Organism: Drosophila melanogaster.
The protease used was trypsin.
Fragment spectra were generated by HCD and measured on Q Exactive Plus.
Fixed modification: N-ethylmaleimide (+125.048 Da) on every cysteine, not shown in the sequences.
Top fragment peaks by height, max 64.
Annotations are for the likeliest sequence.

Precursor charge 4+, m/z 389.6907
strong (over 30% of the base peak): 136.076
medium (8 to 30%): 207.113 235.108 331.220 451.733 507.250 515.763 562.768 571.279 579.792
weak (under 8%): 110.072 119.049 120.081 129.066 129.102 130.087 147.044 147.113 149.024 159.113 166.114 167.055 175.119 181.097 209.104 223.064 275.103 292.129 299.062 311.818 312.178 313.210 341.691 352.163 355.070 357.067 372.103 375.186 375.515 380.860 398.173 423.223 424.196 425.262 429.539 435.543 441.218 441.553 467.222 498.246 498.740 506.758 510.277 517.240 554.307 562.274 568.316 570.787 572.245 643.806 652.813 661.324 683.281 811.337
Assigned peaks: Y immonium (136.076) | a2 (207.113) | y9-NH3++ (571.279) | y8++ (515.763) | y9++ (579.792) | y7++ (451.733) | y8-NH3++ (507.250) | b2 (235.108) | y2 (331.220) | y1 (175.119) | int YQ (292.129) | y5++ (341.691) | y8-H2O++ (506.758) | y9-H2O++ (570.787) | H immonium (110.072) | y10++ (661.324) | y2++ (166.114) | y6++ (423.223) | y2-H2O (313.210) | y10+++ isotope (441.553) | y10+++ (441.218) | b3 (398.173) | y10-NH3++ (652.813) | int HVD (352.163)
Putative IDs:
1) YAYQQGYHVDRR | high, 99%
Explained intensity: 72%; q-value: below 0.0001; Protein match: Isoleucine--tRNA ligase, cytoplasmic (IleRS, Q8MSW0); Protein's organism: Drosophila melanogaster; Precursor neutral mass: 1554.734 Da; Order not shown by the fragments: Y1-A2, H8-D10